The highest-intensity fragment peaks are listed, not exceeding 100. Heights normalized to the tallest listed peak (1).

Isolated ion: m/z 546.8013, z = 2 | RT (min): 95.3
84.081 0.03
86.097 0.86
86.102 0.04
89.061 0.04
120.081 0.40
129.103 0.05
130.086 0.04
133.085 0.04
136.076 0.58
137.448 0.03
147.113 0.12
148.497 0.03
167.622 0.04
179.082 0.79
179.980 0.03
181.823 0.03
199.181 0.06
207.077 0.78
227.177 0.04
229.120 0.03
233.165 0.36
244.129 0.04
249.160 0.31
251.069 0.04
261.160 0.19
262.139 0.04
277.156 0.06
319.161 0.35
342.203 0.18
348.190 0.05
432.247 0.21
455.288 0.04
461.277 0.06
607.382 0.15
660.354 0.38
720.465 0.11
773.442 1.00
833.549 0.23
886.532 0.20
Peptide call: (carb)-YILDIIGDK (0.99)
Mods: carbamylation on the N-terminus
Chemical formula: C50H81N11O16
Calculated mass: 1091.5863 Da
Precursor error: +1.6 ppm
Intensity explained: 72%
Backbone bonds with an ion: 7 of 8
From protein: Probable JmjC domain-containing histone demethylation protein 2C (JMJD1C, Q15652)
Position in protein: 1804-1812
Species: Homo sapiens
Precursor neutral mass: 1091.588 Da
Order not shown by the fragments: D4-I5
Peak labels: 84.081: imm K-NH3, 86.097: imm L/I, 129.103: y1-H2O, 130.086: y1-NH3, 136.076: imm Y, 147.113: y1, 179.082: a1, 199.181: internal-IL-CO, 207.077: b1, 227.177: internal-IL, 229.120: internal-LD, 244.129: y2-H2O, 262.139: y2, 319.161: y3, 342.203: internal-ILD, 432.247: y4, 455.288: internal-ILDI, 660.354: y6, 773.442: y7, 886.532: y8

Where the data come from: The material is from Homo sapiens. Experimental condition: strain: U2OS; treatment: hydroxyurea; time: 24 h; extract: His10-SUMO-2 conjugate purification (denaturing). For digestion, trypsin was used. Fragmentation method: HCD.